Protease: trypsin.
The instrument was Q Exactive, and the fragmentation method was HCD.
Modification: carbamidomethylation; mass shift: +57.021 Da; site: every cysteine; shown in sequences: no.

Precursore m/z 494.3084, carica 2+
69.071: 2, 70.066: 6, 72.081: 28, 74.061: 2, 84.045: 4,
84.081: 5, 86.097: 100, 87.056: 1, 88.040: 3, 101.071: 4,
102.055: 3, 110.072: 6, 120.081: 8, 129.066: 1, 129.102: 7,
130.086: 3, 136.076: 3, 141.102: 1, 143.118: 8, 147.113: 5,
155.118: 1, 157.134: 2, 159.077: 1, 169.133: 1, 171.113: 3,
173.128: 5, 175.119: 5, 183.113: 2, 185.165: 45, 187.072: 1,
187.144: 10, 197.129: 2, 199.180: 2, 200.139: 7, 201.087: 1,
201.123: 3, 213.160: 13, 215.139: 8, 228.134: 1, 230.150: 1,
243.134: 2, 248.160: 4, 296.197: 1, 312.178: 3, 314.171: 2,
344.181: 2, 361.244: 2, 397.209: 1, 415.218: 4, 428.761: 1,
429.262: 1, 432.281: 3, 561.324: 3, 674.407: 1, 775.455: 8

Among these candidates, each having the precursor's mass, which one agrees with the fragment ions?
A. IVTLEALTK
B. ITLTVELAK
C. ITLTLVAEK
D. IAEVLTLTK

Option: A; peptide: IVTLEALTK. Number of matched b and y ions: 8 for A, 2 for B, 2 for C and 4 for D.

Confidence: 99%
Annotated peaks: 72.08: Imm-V; 74.06: Imm-T; 84.05: Imm-E-H2O; 84.08: Imm-K-NH3; 86.10: Imm-L/I; 102.06: Imm-E; 129.10: y1-H2O; 130.09: y1-NH3; 147.11: y1; 173.13: VT-CO internal; 183.11: VT-H2O internal; 185.17: a2; 187.14: TL-CO internal; 197.13: TL-H2O internal; 201.09: EA internal; 201.12: VT internal; 213.16: b2; 215.14: TL internal; 230.15: y2-H2O; 243.13: LE internal; 248.16: y2; 296.20: b3-H2O; 314.17: LEA internal; 344.18: TLE internal; 361.24: y3; 415.22: TLEA internal; 428.76: y8-H2O++; 432.28: y4; 561.32: y5; 674.41: y6; 775.46: y7